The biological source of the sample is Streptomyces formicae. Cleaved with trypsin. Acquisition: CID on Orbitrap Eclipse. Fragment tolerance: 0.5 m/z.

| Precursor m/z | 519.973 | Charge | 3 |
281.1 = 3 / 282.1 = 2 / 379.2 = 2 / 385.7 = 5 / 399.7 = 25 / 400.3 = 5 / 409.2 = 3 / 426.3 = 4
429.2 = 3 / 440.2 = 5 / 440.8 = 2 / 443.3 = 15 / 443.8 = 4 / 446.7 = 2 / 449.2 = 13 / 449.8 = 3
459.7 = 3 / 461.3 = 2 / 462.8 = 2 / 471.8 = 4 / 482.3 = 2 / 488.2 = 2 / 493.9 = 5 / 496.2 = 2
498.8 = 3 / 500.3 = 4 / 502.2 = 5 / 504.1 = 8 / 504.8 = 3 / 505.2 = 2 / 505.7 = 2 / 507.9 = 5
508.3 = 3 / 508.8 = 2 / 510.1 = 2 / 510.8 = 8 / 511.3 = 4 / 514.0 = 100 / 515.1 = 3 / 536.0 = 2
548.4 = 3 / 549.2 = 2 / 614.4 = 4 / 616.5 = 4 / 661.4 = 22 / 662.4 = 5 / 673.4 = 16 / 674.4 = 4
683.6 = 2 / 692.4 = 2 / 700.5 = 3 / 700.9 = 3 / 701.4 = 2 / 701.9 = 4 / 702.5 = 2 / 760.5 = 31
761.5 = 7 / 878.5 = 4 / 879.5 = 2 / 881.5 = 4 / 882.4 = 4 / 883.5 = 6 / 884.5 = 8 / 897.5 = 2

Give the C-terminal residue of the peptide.
Arginine (R)

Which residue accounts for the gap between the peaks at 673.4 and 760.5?
The gap comes to 87.1. The residue that fits is serine (S), residue mass 87.0.

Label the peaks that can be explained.
399.7 = y_12^3 or b_5^2; 443.3 = b_6^2 or b_2-H2O; 449.2 = y_9^2; 461.3 = b_2; 514.0 = parent-H2O^3; 548.4 = b_3; 616.5 = y_6; 661.4 = b_4; 662.4 = b_4 M+1; 673.4 = y_7; 674.4 = y_7 M+1; 760.5 = y_8; 761.5 = y_8 M+1; 897.5 = y_9

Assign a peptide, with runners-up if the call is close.
[TMTpro]-GVSLHSGGATVLR - very strong

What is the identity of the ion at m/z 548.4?
Peak at m/z 548.4, assigned b_3: the first 3 residues (GVS), charge 1+.